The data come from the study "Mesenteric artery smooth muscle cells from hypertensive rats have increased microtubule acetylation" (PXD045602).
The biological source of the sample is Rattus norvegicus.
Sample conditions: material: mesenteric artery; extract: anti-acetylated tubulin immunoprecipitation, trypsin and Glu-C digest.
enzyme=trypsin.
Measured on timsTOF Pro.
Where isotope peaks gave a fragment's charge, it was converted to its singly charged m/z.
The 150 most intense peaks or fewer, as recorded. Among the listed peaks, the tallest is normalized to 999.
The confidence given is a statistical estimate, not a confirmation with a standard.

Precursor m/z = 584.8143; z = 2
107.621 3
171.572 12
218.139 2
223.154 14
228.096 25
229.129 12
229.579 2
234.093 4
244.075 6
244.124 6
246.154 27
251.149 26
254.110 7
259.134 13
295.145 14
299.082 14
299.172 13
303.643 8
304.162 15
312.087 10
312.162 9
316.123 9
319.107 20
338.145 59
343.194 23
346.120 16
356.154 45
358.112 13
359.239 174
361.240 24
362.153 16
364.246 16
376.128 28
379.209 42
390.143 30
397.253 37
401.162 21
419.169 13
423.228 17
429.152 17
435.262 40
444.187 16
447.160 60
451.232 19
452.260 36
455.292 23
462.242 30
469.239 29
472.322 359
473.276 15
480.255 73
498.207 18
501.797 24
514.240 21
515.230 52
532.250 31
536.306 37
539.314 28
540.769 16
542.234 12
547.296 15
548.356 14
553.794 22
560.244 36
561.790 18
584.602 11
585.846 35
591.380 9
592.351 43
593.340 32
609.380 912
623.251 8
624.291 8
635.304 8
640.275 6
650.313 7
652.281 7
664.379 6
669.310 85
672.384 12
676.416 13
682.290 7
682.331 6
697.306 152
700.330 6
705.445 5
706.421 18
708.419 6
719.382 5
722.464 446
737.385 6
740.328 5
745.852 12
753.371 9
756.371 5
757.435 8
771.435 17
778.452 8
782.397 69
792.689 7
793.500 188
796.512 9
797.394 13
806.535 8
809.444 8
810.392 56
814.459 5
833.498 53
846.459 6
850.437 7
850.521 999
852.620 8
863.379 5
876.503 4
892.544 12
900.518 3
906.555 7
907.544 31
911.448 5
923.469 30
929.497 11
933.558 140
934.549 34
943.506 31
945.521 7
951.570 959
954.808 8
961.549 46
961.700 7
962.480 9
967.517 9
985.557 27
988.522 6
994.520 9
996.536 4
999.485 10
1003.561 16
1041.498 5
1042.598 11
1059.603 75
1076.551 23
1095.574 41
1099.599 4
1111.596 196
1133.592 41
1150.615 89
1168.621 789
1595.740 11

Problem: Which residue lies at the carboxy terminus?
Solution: Arginine (R).

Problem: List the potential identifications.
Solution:
1. GC[+57.0215]TGALHILAR	very high, 99%

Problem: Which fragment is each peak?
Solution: 223.154 -> internal-LH-CO, 229.129 -> y2-NH3, 246.154 -> y2, 251.149 -> internal-LH, 319.107 -> b3, 343.194 -> internal-TGAL, 358.112 -> b4-H2O, 359.239 -> y3, 376.128 -> b4, 379.209 -> internal-GALH, 390.143 -> internal-C[+57.0215]TGA, 397.253 -> y7++, 419.169 -> a5, 429.152 -> b5-H2O, 447.160 -> b5, 455.292 -> y4-NH3, 462.242 -> b9++, 472.322 -> y4, 532.250 -> a6, 542.234 -> b6-H2O, 547.296 -> y10-H2O++, 560.244 -> b6, 592.351 -> y5-NH3, 609.380 -> y5, 669.310 -> a7, 697.306 -> b7, 705.445 -> y6-NH3, 722.464 -> y6, 782.397 -> a8, 793.500 -> y7, 810.392 -> b8, 833.498 -> y8-NH3, 850.521 -> y8, 923.469 -> b9, 933.558 -> y9-H2O, 934.549 -> y9-NH3, 951.570 -> y9, 994.520 -> b10, 1111.596 -> y10, 1168.621 -> prec

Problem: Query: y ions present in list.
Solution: y2, y3, y4, y5, y6, y7, y8, y9 and y10.

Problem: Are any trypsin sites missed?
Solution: None.

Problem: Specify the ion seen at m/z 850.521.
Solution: What appears at m/z 850.521 is y8, namely the last 8 residues (GALHILAR), charge 1+.

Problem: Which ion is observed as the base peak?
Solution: m/z 850.521 = y8; the last 8 residues (GALHILAR), charge 1+.